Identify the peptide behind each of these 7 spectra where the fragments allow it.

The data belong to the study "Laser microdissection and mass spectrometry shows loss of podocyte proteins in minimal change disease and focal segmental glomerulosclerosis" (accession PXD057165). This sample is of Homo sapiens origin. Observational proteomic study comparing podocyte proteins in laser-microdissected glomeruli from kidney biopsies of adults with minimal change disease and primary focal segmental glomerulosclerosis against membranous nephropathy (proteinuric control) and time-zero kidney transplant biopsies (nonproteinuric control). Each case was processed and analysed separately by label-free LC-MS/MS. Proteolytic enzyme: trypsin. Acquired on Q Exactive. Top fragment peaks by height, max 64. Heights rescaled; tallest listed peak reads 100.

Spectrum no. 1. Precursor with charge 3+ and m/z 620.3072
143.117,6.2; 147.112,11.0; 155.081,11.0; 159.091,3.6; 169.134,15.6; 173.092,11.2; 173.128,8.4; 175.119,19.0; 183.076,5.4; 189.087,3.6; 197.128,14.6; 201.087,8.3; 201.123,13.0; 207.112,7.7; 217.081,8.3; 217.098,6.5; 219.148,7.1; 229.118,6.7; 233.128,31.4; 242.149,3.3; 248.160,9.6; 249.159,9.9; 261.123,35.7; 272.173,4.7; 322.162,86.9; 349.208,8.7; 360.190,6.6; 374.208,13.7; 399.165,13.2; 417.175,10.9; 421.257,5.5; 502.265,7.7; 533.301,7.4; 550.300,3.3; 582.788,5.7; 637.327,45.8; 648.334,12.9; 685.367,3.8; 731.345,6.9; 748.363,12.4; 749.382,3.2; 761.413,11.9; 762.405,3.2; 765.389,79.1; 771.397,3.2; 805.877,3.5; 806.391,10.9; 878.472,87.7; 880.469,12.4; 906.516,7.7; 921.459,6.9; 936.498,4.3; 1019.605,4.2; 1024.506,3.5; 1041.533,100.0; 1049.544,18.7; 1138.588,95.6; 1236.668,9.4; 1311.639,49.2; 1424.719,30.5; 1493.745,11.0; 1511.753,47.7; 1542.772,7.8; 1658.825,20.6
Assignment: none found

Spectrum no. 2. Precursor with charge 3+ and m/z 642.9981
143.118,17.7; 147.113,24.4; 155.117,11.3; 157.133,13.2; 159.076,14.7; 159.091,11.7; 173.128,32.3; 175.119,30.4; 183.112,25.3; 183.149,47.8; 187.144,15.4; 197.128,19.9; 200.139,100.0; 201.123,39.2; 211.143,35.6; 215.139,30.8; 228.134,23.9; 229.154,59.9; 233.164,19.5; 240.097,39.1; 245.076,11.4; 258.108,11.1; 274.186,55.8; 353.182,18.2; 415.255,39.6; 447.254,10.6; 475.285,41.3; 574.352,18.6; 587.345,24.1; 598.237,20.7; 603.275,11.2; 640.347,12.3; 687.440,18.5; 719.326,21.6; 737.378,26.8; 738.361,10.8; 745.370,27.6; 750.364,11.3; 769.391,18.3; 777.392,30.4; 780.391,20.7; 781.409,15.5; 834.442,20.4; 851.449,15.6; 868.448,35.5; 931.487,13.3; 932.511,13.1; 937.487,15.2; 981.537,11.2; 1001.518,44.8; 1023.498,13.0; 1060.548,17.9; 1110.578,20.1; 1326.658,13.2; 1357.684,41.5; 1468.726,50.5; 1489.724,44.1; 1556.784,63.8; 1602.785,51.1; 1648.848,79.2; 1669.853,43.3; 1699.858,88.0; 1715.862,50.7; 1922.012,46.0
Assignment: NLPIYSEEIVEMYK(+14.02)GK - uncertain; else NLPIYSEEIVEMYKGK(+14.02) - outside chance
Same sequence; the site is what is uncertain.
Fragment ions, assuming the first:
143.118,17.7 "?"; 147.113,24.4 "y1"; 155.117,11.3 "?"; 157.133,13.2 "?"; 159.076,14.7 "?"; 159.091,11.7 "?"; 173.128,32.3 "?"; 175.119,30.4 "?"; 183.112,25.3 "?"; 183.149,47.8 "?"; 187.144,15.4 "?"; 197.128,19.9 "?"; 200.139,100.0 "a2"; 201.123,39.2 "?"; 211.143,35.6 "?"; 215.139,30.8 "?"; 228.134,23.9 "b2"; 229.154,59.9 "?"; 233.164,19.5 "?"; 240.097,39.1 "?"; 245.076,11.4 "?"; 258.108,11.1 "?"; 274.186,55.8 "?"; 353.182,18.2 "?"; 415.255,39.6 "?"; 447.254,10.6 "?"; 475.285,41.3 "?"; 574.352,18.6 "?"; 587.345,24.1 "?"; 598.237,20.7 "?"; 603.275,11.2 "?"; 640.347,12.3 "y5"; 687.440,18.5 "?"; 719.326,21.6 "int. PIYSEE"; 737.378,26.8 "?"; 738.361,10.8 "?"; 745.370,27.6 "y12^2+"; 750.364,11.3 "?"; 769.391,18.3 "y6"; 777.392,30.4 "?"; 780.391,20.7 "?"; 781.409,15.5 "?"; 834.442,20.4 "?"; 851.449,15.6 "?"; 868.448,35.5 "y7"; 931.487,13.3 "?"; 932.511,13.1 "?"; 937.487,15.2 "?"; 981.537,11.2 "y8"; 1001.518,44.8 "?"; 1023.498,13.0 "?"; 1060.548,17.9 "?"; 1110.578,20.1 "y9"; 1326.658,13.2 "y11"; 1357.684,41.5 "?"; 1468.726,50.5 "?"; 1489.724,44.1 "y12"; 1556.784,63.8 "?"; 1602.785,51.1 "?"; 1648.848,79.2 "?"; 1669.853,43.3 "?"; 1699.858,88.0 "y14"; 1715.862,50.7 "?"; 1922.012,46.0 "?"

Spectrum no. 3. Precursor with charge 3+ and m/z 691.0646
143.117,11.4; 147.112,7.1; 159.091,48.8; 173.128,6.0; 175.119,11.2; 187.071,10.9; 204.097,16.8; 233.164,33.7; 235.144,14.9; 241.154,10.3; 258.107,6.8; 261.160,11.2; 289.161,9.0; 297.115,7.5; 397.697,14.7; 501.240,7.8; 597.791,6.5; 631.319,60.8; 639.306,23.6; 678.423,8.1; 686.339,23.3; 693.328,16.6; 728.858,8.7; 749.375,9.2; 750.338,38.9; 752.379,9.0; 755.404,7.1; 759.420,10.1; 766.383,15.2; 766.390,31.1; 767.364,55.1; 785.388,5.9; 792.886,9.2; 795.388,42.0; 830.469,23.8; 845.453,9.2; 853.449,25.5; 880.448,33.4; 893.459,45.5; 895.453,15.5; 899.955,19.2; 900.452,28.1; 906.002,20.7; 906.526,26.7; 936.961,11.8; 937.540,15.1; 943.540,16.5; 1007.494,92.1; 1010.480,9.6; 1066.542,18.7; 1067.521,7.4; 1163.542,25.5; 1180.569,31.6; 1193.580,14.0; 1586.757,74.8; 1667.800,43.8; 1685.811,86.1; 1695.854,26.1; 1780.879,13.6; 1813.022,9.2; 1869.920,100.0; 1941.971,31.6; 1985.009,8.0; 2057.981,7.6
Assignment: FLEQQNK(+14.02)ILLAELEQLK - outside chance; else FLE(+14.02)QQNKILLAELEQLK - outside chance
Same sequence; the site is what is uncertain.
Fragment ions, assuming the first:
143.117,11.4 "?"; 147.112,7.1 "y1"; 159.091,48.8 "?"; 173.128,6.0 "?"; 175.119,11.2 "?"; 187.071,10.9 "?"; 204.097,16.8 "?"; 233.164,33.7 "a2"; 235.144,14.9 "?"; 241.154,10.3 "?"; 258.107,6.8 "?"; 261.160,11.2 "b2"; 289.161,9.0 "?"; 297.115,7.5 "?"; 397.697,14.7 "?"; 501.240,7.8 "b4-17"; 597.791,6.5 "?"; 631.319,60.8 "?"; 639.306,23.6 "?"; 678.423,8.1 "?"; 686.339,23.3 "?"; 693.328,16.6 "?"; 728.858,8.7 "?"; 749.375,9.2 "?"; 750.338,38.9 "?"; 752.379,9.0 "?"; 755.404,7.1 "?"; 759.420,10.1 "y6"; 766.383,15.2 "?"; 766.390,31.1 "?"; 767.364,55.1 "?"; 785.388,5.9 "?"; 792.886,9.2 "?"; 795.388,42.0 "?"; 830.469,23.8 "y7"; 845.453,9.2 "?"; 853.449,25.5 "?"; 880.448,33.4 "?"; 893.459,45.5 "?"; 895.453,15.5 "?"; 899.955,19.2 "?"; 900.452,28.1 "?"; 906.002,20.7 "y15^2+"; 906.526,26.7 "?"; 936.961,11.8 "?"; 937.540,15.1 "?"; 943.540,16.5 "y8"; 1007.494,92.1 "?"; 1010.480,9.6 "?"; 1066.542,18.7 "?"; 1067.521,7.4 "?"; 1163.542,25.5 "?"; 1180.569,31.6 "?"; 1193.580,14.0 "?"; 1586.757,74.8 "?"; 1667.800,43.8 "?"; 1685.811,86.1 "?"; 1695.854,26.1 "?"; 1780.879,13.6 "?"; 1813.022,9.2 "?"; 1869.920,100.0 "?"; 1941.971,31.6 "?"; 1985.009,8.0 "?"; 2057.981,7.6 "?"

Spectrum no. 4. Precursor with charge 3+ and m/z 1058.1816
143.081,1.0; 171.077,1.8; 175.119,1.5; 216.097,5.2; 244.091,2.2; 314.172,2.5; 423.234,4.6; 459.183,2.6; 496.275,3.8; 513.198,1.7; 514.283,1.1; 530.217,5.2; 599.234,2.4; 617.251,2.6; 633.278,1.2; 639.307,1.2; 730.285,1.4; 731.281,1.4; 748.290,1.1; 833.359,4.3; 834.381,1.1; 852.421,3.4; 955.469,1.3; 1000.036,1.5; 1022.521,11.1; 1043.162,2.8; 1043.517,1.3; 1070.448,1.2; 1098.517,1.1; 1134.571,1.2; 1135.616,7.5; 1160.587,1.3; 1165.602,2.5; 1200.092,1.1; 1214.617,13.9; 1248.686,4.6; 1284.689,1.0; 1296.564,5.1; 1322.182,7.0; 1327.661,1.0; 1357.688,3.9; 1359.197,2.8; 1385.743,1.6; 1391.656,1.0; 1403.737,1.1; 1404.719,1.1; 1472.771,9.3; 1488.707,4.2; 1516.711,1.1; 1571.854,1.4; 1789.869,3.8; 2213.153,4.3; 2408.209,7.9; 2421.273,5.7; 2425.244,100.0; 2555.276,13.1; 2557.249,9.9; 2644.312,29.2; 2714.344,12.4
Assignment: NTDQASMPDNTAAQK(+27.99)VSHLLGINVTDFTR - favoured; else NTDQASMPDNT(+27.99)AAQKVSHLLGINVTDFTR - outside chance
Same sequence; the site is what is uncertain.
Fragment ions, assuming the first:
143.081,1.0 "int. AA"; 171.077,1.8 "?"; 175.119,1.5 "y1"; 216.097,5.2 "b2"; 244.091,2.2 "int. DQ"; 314.172,2.5 "?"; 423.234,4.6 "y3"; 459.183,2.6 "b4"; 496.275,3.8 "?"; 513.198,1.7 "b5-17"; 514.283,1.1 "?"; 530.217,5.2 "b5"; 599.234,2.4 "b6-18"; 617.251,2.6 "b6"; 633.278,1.2 "?"; 639.307,1.2 "y5"; 730.285,1.4 "b7-18"; 731.281,1.4 "?"; 748.290,1.1 "b7"; 833.359,4.3 "?"; 834.381,1.1 "?"; 852.421,3.4 "y7"; 955.469,1.3 "?"; 1000.036,1.5 "?"; 1022.521,11.1 "y9"; 1043.162,2.8 "?"; 1043.517,1.3 "?"; 1070.448,1.2 "?"; 1098.517,1.1 "?"; 1134.571,1.2 "?"; 1135.616,7.5 "y10"; 1160.587,1.3 "?"; 1165.602,2.5 "?"; 1200.092,1.1 "?"; 1214.617,13.9 "?"; 1248.686,4.6 "y11"; 1284.689,1.0 "?"; 1296.564,5.1 "?"; 1322.182,7.0 "?"; 1327.661,1.0 "?"; 1357.688,3.9 "y25^2+"; 1359.197,2.8 "?"; 1385.743,1.6 "y12"; 1391.656,1.0 "?"; 1403.737,1.1 "?"; 1404.719,1.1 "?"; 1472.771,9.3 "y13"; 1488.707,4.2 "?"; 1516.711,1.1 "?"; 1571.854,1.4 "y14"; 1789.869,3.8 "?"; 2213.153,4.3 "y20"; 2408.209,7.9 "y22-17"; 2421.273,5.7 "?"; 2425.244,100.0 "y22"; 2555.276,13.1 "?"; 2557.249,9.9 "?"; 2644.312,29.2 "?"; 2714.344,12.4 "y25"

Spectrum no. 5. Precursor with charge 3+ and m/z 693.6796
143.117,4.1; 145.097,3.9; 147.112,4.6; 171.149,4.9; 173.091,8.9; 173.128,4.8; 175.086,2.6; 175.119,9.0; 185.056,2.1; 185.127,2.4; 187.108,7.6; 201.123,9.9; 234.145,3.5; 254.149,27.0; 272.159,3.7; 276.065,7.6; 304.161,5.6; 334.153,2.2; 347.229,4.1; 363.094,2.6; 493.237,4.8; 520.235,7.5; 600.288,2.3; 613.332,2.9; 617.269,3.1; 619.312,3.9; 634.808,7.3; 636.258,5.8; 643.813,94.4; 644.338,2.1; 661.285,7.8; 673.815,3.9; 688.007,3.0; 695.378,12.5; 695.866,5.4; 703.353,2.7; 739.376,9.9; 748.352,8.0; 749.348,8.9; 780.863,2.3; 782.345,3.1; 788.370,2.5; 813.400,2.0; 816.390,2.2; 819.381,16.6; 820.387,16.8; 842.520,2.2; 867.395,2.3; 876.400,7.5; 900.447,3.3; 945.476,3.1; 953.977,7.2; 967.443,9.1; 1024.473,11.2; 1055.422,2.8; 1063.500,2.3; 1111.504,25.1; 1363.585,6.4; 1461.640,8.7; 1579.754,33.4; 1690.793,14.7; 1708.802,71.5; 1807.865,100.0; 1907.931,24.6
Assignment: ATVVESSEK(+14.02)AYSEAHEISK - favoured; else ATVVESSE(+14.02)KAYSEAHEISK - outside chance
Same sequence; the site is what is uncertain.
Fragment ions, assuming the first:
143.117,4.1 "?"; 145.097,3.9 "a2"; 147.112,4.6 "y1"; 171.149,4.9 "?"; 173.091,8.9 "b2"; 173.128,4.8 "int. TV-28"; 175.086,2.6 "?"; 175.119,9.0 "?"; 185.056,2.1 "?"; 185.127,2.4 "?"; 187.108,7.6 "?"; 201.123,9.9 "int. TV"; 234.145,3.5 "y2"; 254.149,27.0 "b3-18"; 272.159,3.7 "b3"; 276.065,7.6 "?"; 304.161,5.6 "?"; 334.153,2.2 "?"; 347.229,4.1 "y3"; 363.094,2.6 "?"; 493.237,4.8 "?"; 520.235,7.5 "?"; 600.288,2.3 "?"; 613.332,2.9 "y5"; 617.269,3.1 "?"; 619.312,3.9 "?"; 634.808,7.3 "?"; 636.258,5.8 "?"; 643.813,94.4 "?"; 644.338,2.1 "?"; 661.285,7.8 "?"; 673.815,3.9 "?"; 688.007,3.0 "parent-17^3+"; 695.378,12.5 "?"; 695.866,5.4 "?"; 703.353,2.7 "y12^2+"; 739.376,9.9 "?"; 748.352,8.0 "?"; 749.348,8.9 "?"; 780.863,2.3 "?"; 782.345,3.1 "?"; 788.370,2.5 "?"; 813.400,2.0 "y7"; 816.390,2.2 "?"; 819.381,16.6 "?"; 820.387,16.8 "?"; 842.520,2.2 "?"; 867.395,2.3 "?"; 876.400,7.5 "?"; 900.447,3.3 "y8"; 945.476,3.1 "b9"; 953.977,7.2 "y17^2+"; 967.443,9.1 "?"; 1024.473,11.2 "?"; 1055.422,2.8 "?"; 1063.500,2.3 "y9"; 1111.504,25.1 "?"; 1363.585,6.4 "?"; 1461.640,8.7 "?"; 1579.754,33.4 "y14"; 1690.793,14.7 "y15-18"; 1708.802,71.5 "y15"; 1807.865,100.0 "y16"; 1907.931,24.6 "?"

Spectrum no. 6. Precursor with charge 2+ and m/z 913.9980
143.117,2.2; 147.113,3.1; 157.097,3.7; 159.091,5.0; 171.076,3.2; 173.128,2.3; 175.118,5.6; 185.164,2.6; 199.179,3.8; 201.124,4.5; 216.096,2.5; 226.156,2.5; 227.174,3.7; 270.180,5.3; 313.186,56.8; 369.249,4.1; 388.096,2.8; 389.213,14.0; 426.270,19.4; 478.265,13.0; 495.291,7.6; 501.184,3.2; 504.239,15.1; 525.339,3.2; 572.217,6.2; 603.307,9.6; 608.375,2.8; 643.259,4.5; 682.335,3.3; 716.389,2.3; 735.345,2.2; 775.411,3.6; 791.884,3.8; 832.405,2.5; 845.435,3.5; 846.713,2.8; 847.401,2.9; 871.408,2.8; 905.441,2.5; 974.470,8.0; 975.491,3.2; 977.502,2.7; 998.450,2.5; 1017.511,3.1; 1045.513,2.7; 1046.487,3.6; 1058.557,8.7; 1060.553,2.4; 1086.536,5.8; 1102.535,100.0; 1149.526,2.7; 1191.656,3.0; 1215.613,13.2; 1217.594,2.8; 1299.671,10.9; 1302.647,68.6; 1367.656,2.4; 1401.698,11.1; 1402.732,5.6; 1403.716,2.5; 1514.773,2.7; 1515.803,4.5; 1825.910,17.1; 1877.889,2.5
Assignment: GVK(+27.99)LVSIGAEEIVDGNAK - probable
Fragment ions:
143.117,2.2 "?"; 147.113,3.1 "y1"; 157.097,3.7 "b2"; 159.091,5.0 "?"; 171.076,3.2 "?"; 173.128,2.3 "?"; 175.118,5.6 "?"; 185.164,2.6 "?"; 199.179,3.8 "?"; 201.124,4.5 "y2-17"; 216.096,2.5 "?"; 226.156,2.5 "?"; 227.174,3.7 "?"; 270.180,5.3 "int. K(+27.99)L"; 313.186,56.8 "b3"; 369.249,4.1 "int. VK(+27.99)L"; 388.096,2.8 "?"; 389.213,14.0 "y4"; 426.270,19.4 "b4"; 478.265,13.0 "?"; 495.291,7.6 "?"; 501.184,3.2 "?"; 504.239,15.1 "y5"; 525.339,3.2 "b5"; 572.217,6.2 "?"; 603.307,9.6 "y6"; 608.375,2.8 "?"; 643.259,4.5 "?"; 682.335,3.3 "?"; 716.389,2.3 "y7"; 735.345,2.2 "?"; 775.411,3.6 "?"; 791.884,3.8 "?"; 832.405,2.5 "?"; 845.435,3.5 "y8"; 846.713,2.8 "?"; 847.401,2.9 "?"; 871.408,2.8 "?"; 905.441,2.5 "?"; 974.470,8.0 "y9"; 975.491,3.2 "?"; 977.502,2.7 "?"; 998.450,2.5 "?"; 1017.511,3.1 "?"; 1045.513,2.7 "y10"; 1046.487,3.6 "?"; 1058.557,8.7 "?"; 1060.553,2.4 "?"; 1086.536,5.8 "?"; 1102.535,100.0 "y11"; 1149.526,2.7 "?"; 1191.656,3.0 "?"; 1215.613,13.2 "y12"; 1217.594,2.8 "?"; 1299.671,10.9 "?"; 1302.647,68.6 "y13"; 1367.656,2.4 "?"; 1401.698,11.1 "?"; 1402.732,5.6 "?"; 1403.716,2.5 "?"; 1514.773,2.7 "?"; 1515.803,4.5 "?"; 1825.910,17.1 "?"; 1877.889,2.5 "?"

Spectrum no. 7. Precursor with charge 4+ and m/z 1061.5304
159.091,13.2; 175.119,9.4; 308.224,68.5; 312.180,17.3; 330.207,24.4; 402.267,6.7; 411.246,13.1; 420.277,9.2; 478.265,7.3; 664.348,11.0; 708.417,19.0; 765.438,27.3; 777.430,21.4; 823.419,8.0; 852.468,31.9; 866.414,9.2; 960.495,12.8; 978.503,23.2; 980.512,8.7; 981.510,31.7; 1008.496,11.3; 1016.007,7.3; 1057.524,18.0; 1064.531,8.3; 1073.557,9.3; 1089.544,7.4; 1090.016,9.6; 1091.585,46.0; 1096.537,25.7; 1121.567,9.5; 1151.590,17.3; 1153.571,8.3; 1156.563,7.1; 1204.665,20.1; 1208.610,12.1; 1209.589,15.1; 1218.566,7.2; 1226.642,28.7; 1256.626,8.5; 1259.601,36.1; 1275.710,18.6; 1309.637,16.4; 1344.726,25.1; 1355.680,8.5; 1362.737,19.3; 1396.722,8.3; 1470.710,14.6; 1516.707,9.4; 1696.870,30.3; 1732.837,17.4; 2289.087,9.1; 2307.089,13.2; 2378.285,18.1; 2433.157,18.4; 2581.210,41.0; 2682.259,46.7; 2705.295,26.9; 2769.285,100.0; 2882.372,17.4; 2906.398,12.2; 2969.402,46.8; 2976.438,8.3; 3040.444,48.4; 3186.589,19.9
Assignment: KYSVWIGGSILASLSTFQQMWITKQEYDEAGP(+15.99)SIVHR picked at isotope +1 - probable
Fragment ions:
159.091,13.2 "immonium W"; 175.119,9.4 "y1"; 308.224,68.5 "?"; 312.180,17.3 "y2"; 330.207,24.4 "?"; 402.267,6.7 "?"; 411.246,13.1 "y3"; 420.277,9.2 "?"; 478.265,7.3 "b4"; 664.348,11.0 "b5"; 708.417,19.0 "?"; 765.438,27.3 "?"; 777.430,21.4 "b6"; 823.419,8.0 "?"; 852.468,31.9 "y8"; 866.414,9.2 "?"; 960.495,12.8 "b9-18"; 978.503,23.2 "b9"; 980.512,8.7 "?"; 981.510,31.7 "y9"; 1008.496,11.3 "?"; 1016.007,7.3 "?"; 1057.524,18.0 "?"; 1064.531,8.3 "?"; 1073.557,9.3 "?"; 1089.544,7.4 "?"; 1090.016,9.6 "?"; 1091.585,46.0 "b10"; 1096.537,25.7 "y10"; 1121.567,9.5 "?"; 1151.590,17.3 "?"; 1153.571,8.3 "?"; 1156.563,7.1 "?"; 1204.665,20.1 "b11"; 1208.610,12.1 "?"; 1209.589,15.1 "?"; 1218.566,7.2 "?"; 1226.642,28.7 "?"; 1256.626,8.5 "?"; 1259.601,36.1 "y11"; 1275.710,18.6 "b12"; 1309.637,16.4 "?"; 1344.726,25.1 "b13-18"; 1355.680,8.5 "?"; 1362.737,19.3 "b13"; 1396.722,8.3 "?"; 1470.710,14.6 "?"; 1516.707,9.4 "y13"; 1696.870,30.3 "?"; 1732.837,17.4 "?"; 2289.087,9.1 "?"; 2307.089,13.2 "?"; 2378.285,18.1 "?"; 2433.157,18.4 "?"; 2581.210,41.0 "?"; 2682.259,46.7 "?"; 2705.295,26.9 "?"; 2769.285,100.0 "?"; 2882.372,17.4 "?"; 2906.398,12.2 "?"; 2969.402,46.8 "?"; 2976.438,8.3 "?"; 3040.444,48.4 "?"; 3186.589,19.9 "?"